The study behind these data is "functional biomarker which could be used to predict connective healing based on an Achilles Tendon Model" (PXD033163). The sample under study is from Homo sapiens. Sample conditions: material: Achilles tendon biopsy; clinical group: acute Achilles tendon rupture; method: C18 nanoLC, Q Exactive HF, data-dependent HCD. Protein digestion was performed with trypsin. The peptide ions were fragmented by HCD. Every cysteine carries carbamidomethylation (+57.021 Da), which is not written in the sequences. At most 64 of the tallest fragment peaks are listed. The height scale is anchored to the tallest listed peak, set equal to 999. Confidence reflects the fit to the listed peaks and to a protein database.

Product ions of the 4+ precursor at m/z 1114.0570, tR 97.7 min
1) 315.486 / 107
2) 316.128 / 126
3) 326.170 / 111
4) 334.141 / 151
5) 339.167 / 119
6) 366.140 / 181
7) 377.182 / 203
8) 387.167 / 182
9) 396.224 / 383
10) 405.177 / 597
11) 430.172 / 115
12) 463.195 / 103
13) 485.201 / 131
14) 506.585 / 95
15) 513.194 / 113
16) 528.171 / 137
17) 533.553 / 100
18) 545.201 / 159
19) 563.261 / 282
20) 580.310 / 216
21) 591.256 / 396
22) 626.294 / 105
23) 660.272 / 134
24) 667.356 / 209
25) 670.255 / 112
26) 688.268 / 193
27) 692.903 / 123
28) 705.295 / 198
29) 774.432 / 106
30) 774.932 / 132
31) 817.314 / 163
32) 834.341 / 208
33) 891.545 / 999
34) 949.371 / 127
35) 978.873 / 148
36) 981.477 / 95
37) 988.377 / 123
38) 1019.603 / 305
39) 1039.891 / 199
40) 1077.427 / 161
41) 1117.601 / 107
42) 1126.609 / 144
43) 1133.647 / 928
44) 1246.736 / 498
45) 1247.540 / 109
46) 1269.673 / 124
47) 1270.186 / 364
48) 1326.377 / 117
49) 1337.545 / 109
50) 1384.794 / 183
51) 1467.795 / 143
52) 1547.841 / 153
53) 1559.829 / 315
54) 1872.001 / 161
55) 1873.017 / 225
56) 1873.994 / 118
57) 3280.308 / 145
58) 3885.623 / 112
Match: AGFEWNEDGAGTTPSPGLQPAHLTFPLDYHLNQPFIFVLR [0.90]
Modified residues: none
Molecular formula: C208H298N52O58
Theoretical neutral mass: 4452.1968 Da
Error: +0.5 ppm
Intensity explained: 67%
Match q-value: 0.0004
Neutral mass: 4452.199 Da
Order not fixed by the main ion series: A1-E4, G9-A10, G11-T13, P14-F25, P26-H30, P34-R40
Fragment annotation: int(EW) = 316.128, int(PLD) = 326.170, int(GFE) = 334.141, int(PSPG) = 339.167, a4 = 377.182, b4-H2O = 387.167, int(PGLQ) = 396.224, b4 = 405.177, int(EWN) = 430.172, int(FEW) = 463.195, int(WNED) = 545.201, a5 = 563.261, int(PSPGLQ) = 580.310, b5 = 591.256, int(PLDYH) = 626.294, int(PAHLTF) = 667.356, b6-NH3 = 688.268, b6 = 705.295, b7-NH3 = 817.314, b7 = 834.341, y7 = 891.545, b8 = 949.371, b9-H2O = 988.377, y8 = 1019.603, y27(3+) = 1039.891, b10 = 1077.427, y9 = 1133.647, y10 = 1246.736, y15 = 1872.001, y15 M+1 = 1873.017